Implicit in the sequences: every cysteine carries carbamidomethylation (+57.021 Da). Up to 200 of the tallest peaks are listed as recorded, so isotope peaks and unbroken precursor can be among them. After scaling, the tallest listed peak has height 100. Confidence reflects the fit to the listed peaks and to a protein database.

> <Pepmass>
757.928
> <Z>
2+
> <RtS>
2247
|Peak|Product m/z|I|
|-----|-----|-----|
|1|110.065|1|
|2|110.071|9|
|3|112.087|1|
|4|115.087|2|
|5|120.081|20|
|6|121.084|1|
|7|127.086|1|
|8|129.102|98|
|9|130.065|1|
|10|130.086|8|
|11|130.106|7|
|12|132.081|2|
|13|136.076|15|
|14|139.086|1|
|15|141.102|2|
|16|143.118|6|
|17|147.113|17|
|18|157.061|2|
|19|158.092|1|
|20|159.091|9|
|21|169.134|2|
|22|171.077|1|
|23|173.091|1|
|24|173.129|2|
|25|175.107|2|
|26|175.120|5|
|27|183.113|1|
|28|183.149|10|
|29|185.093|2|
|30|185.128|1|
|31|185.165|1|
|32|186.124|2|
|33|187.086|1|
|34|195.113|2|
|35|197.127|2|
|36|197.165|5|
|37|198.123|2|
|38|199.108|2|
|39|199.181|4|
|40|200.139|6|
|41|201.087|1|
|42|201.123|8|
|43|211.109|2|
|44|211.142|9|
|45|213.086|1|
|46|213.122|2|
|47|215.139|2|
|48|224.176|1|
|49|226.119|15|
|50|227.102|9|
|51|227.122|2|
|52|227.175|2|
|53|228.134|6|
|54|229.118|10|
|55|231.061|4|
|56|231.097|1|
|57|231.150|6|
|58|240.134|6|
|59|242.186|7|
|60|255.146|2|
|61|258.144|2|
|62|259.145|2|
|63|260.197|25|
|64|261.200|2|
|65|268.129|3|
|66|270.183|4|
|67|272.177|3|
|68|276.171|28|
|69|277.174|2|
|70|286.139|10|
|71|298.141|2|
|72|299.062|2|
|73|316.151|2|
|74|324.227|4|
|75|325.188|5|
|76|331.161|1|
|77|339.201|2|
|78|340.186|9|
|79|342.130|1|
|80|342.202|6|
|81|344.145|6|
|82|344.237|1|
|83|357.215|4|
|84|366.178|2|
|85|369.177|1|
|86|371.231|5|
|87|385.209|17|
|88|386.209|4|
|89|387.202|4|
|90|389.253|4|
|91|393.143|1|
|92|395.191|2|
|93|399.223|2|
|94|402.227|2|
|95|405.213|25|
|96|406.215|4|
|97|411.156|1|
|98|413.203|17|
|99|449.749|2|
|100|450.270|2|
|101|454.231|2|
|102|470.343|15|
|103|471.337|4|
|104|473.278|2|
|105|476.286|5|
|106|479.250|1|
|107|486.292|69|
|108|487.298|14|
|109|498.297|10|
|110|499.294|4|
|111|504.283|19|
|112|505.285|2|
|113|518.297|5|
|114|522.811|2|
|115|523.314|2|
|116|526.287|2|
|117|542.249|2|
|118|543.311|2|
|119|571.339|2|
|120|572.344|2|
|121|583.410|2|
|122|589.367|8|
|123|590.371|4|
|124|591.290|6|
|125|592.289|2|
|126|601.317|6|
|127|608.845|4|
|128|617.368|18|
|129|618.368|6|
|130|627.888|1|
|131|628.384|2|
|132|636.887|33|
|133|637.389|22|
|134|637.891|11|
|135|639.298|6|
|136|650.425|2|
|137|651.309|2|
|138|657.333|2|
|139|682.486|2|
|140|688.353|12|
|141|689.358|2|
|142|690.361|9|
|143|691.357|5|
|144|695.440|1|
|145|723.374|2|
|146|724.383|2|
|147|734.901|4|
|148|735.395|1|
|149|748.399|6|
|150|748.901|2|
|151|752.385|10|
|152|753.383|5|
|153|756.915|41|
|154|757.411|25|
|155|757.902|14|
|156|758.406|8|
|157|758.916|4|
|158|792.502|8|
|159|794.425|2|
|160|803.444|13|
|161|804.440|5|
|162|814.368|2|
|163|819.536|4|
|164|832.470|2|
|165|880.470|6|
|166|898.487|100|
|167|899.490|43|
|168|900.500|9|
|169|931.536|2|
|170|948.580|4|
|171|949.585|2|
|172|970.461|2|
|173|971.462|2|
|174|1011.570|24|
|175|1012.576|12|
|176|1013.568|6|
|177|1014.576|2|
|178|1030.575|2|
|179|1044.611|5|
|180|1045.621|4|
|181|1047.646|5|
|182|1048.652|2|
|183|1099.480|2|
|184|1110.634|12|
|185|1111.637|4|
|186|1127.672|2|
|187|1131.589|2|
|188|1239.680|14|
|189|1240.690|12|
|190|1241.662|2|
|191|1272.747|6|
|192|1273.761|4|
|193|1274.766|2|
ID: FKEVIPISDPELK
Estimated confidence: 0.99
Modifications: none | Elemental formula: C71H115N15O21 | Calculated mass: 1513.8392 Da | Backbone bonds with an ion: 9 of 12 | From protein: Serine/threonine-protein phosphatase 4 regulatory subunit 3A (PPP4R3A, Q6IN85) | Protein positions: 246-258 | Neutral mass: 1513.841 Da | Stretches of unproven order: F1-K2, P6-I7, P10-E11
Fragment annotation:
ion	m/z
Imm-F	120.08
Imm-F 13C	121.08
y1-H2O	129.10
y1-NH3	130.09
y1-H2O 13C	130.11
y1	147.11
IS-CO internal	173.13
IS-H2O internal	183.11
IP-CO internal	183.15
DP-CO internal	185.09
PE-CO internal	199.11
IS internal	201.12
EV-H2O internal	211.11
IP internal	211.14
DP internal	213.09
PE internal	227.10
EV internal	229.12
KE-H2O internal	240.13
y2-H2O	242.19
KE internal	258.14
y2	260.20
y2 13C	261.20
b2	276.17
b2 13C	277.17
ISD-H2O internal	298.14
ISD internal	316.15
IPI internal	324.23
KEV-H2O internal	339.20
PEL internal	340.19
DPE internal	342.13
EVI internal	342.20
KEV internal	357.22
y3-H2O	371.23
b3-H2O	387.20
b3	405.21
b3 13C	406.22
PISD internal	413.20
y8++	449.75
a4	476.29
y4	486.29
y4 13C	487.30
b4	504.28
b4 13C	505.29
a5	589.37
a5 13C	590.37
y5	601.32
b5	617.37
b5 13C	618.37
PISDPE internal	639.30
y6	688.35
y6 13C	689.36
y8-H2O	880.47
y8	898.49
y8 13C	899.49
y8 13C2	900.50
y9	1011.57
y9 13C	1012.58
y10	1110.63
y10 13C	1111.64
y11	1239.68
y11 13C	1240.69

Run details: The sample is from Homo sapiens. Experimental condition: strain: HEK293T; material: cells; treatment: paclitaxel (mitotic arrest); time: mitosis; medium: DMEM with 10% fetal bovine serum; extract: anti-FLAG immunoprecipitation, in-gel digest. Enzymatic digestion was performed using trypsin. The peptide ions were fragmented by HCD; the mass spectrometer was Q Exactive HF.